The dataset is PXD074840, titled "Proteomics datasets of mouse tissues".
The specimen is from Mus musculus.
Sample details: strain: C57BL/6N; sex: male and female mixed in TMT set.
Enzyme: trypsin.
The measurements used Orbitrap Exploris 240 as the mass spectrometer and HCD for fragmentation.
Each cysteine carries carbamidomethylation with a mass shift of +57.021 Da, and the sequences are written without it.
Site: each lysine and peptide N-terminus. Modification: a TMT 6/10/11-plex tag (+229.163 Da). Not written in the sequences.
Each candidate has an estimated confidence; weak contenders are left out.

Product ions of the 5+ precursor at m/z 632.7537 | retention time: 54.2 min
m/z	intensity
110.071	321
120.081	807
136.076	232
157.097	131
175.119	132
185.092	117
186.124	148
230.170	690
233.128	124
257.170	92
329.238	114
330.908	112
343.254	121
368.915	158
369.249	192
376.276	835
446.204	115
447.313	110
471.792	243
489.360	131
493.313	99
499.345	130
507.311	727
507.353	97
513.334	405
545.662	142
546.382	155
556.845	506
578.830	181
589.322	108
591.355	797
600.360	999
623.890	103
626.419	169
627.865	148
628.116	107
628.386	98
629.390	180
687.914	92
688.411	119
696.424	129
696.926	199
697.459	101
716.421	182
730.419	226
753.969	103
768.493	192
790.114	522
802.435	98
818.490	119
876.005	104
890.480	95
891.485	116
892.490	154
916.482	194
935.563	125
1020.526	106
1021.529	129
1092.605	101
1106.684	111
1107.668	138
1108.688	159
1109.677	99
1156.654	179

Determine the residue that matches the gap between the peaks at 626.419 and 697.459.
Gap of 71.040 observed, consistent with residue mass 71.037 for alanine (A).

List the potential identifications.
- KGGPGSAVSPYPSFNVSSDVAALHK | very strong

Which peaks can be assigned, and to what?
600.360	b9++
376.276	y1
120.081	imm. F
591.355	b9-H2O++
507.311	b7++
230.170	cleaved tag
556.845	b8++
513.334	y2
110.071	imm. H
471.792	b6++
136.076	imm. Y
730.419	b11++
768.493	y5
578.830	y9++
1156.654	y9
626.419	y3
157.097	internal SP-CO
185.092	internal SP
446.204	internal PSFN
697.459	y4
802.435	y13++
257.170	y2++

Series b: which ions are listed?
b6, b7, b8, b9 and b11.